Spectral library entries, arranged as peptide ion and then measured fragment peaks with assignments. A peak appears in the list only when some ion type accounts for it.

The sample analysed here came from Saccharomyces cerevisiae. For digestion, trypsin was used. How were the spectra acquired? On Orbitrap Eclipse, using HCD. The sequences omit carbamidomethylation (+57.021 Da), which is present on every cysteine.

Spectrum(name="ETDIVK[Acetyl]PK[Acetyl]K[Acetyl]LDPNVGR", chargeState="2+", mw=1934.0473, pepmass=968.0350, MZ=[542.31,1207.68,1377.79,346.13,459.21,604.35,438.27,328.11,666.38,431.22,1476.86,441.20,940.52,657.33,270.18,770.42,689.40,232.14,558.28,201.12,540.27,268.17,1110.63,330.17,551.36,1190.66,229.12,530.28,399.22,728.38,175.12,525.28,240.17,710.37,328.19,429.24,331.21,383.27,608.38,1360.77,213.09,640.31,212.10,428.23,1189.67], abundance=[1.00,1.00,0.27,0.22,0.14,0.13,0.10,0.10,0.10,0.10,0.10,0.09,0.08,0.08,0.07,0.06,0.06,0.05,0.05,0.04,0.04,0.04,0.04,0.03,0.03,0.03,0.03,0.03,0.03,0.03,0.03,0.03,0.02,0.02,0.02,0.02,0.02,0.02,0.02,0.02,0.02,0.01,0.01,0.01,0.01], label=["y5","y10","y11","b3","b4","y10++","int K[Acetyl]PK[Acetyl]","b3-H2O","int PK[Acetyl]K[Acetyl]LD","a4","y12","b4-H2O","y8","y6","int VK[Acetyl]","y7","y11++","y2","b5","int DI-CO","b5-H2O","int K[Acetyl]P","y9","int TDI","int PK[Acetyl]K[Acetyl]L","y10-NH3","int DI","a5","int K[Acetyl]LD","b6","y1","y5-NH3","int K[Acetyl]P-CO","b6-H2O","int DIV","int TDIV","y3","int IVK[Acetyl]","int K[Acetyl]PK[Acetyl]K[Acetyl]","y11-NH3","b2-H2O","y6-NH3","int PN","y4-NH3","y10-H2O"])
Certainty: fairly high

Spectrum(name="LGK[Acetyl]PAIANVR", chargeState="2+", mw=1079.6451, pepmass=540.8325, MZ=[740.44,126.09,341.22,370.72,643.39,175.12,455.78,459.27,572.35,967.57,143.12,228.13,171.11,169.10,723.42,339.20,274.19,910.55,141.10,566.33], abundance=[1.00,0.39,0.29,0.09,0.06,0.05,0.05,0.05,0.05,0.04,0.03,0.03,0.03,0.02,0.02,0.01,0.01,0.01,0.01,0.01], label=["y7","imm K(ac)-NH3","b3","y7++","y6","y1","y8++","y4","y5","y9","a2","int GK[Acetyl]","b2","int PA","y7-NH3","int K[Acetyl]PA","y2","y8","int PA-CO","int PAIANV"])
Certainty: high

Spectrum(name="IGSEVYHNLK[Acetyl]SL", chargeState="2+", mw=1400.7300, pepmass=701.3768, MZ=[126.09,1013.51,219.13,900.42,1183.61,1288.66,258.15,171.11,786.38,389.24,985.51,132.10,916.49,753.43,201.12,143.12,1231.64,373.17,1270.65,528.26,1015.55,996.49,240.14,995.50,1253.63,387.19,369.18,217.08,1252.63,284.20,535.30], abundance=[1.00,0.79,0.65,0.46,0.42,0.29,0.23,0.20,0.18,0.17,0.15,0.15,0.15,0.13,0.12,0.11,0.11,0.10,0.10,0.10,0.10,0.09,0.09,0.09,0.08,0.08,0.07,0.07,0.07,0.07,0.07], label=["imm K(ac)-NH3","b9","y2","b8","b10","y11","b3","b2","b7","y3","a9","y1","y7","y6","y2-H2O","a2","y10","int GSEV","b11","int YHNL","y8","b9-NH3","b3-H2O","b9-H2O","b11-H2O M+1","b4","b4-H2O","int SE","b11-H2O","int LK[Acetyl]","int HNLK[Acetyl]"])
Certainty: high